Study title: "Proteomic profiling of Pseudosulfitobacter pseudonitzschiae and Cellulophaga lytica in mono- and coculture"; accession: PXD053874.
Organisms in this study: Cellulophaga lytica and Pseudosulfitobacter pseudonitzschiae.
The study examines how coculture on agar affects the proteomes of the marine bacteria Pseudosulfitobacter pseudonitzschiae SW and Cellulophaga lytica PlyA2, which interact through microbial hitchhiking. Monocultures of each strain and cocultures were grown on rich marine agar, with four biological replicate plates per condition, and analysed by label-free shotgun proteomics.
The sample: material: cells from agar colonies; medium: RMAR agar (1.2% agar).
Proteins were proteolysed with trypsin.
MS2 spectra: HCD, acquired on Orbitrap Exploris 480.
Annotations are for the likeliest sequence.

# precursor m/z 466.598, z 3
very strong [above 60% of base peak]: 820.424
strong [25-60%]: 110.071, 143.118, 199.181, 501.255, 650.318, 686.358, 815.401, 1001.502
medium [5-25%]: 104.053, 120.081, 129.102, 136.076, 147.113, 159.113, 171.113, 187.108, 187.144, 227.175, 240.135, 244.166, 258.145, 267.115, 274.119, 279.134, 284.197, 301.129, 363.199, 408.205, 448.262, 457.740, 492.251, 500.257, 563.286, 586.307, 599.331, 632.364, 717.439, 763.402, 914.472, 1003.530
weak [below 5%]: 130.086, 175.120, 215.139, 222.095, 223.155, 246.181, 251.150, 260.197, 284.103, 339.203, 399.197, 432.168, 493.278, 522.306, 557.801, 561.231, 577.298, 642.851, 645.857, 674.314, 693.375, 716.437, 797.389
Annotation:
175.12,y1 +R
363.20,y3 +TS
500.26,y4 +H
599.33,y5 +V
686.36,y6 +S
815.40,y7 +E
408.21,y7++
914.47,y8 +V
457.74,y8++
1001.50,y9 +S
501.26,y9++
557.80,y10++ +I
586.31,y11++ +G
642.85,y12++ +L
227.18,b2 +LL
284.20,b3 +G
797.39,y7-H2O
399.20,y7-H2O++
492.25,y9-H2O++
577.30,y11-H2O++
199.18,a2
143.12,int LG-CO
159.11,int SV-CO
171.11,int LG
187.11,int SV
240.14,int GIS-H2O
258.15,int GIS
110.07,H immonium
Best candidate: LLGISVESVHTSR
Confidence: confident, 99%
Alternative assignments: none
Chemical formula: C60H104N18O20 | Calculated monoisotopic mass: 1396.7674 Da | Explained intensity: 53% | Cleavages seen: 11 of 12 | Organism: Cellulophaga lytica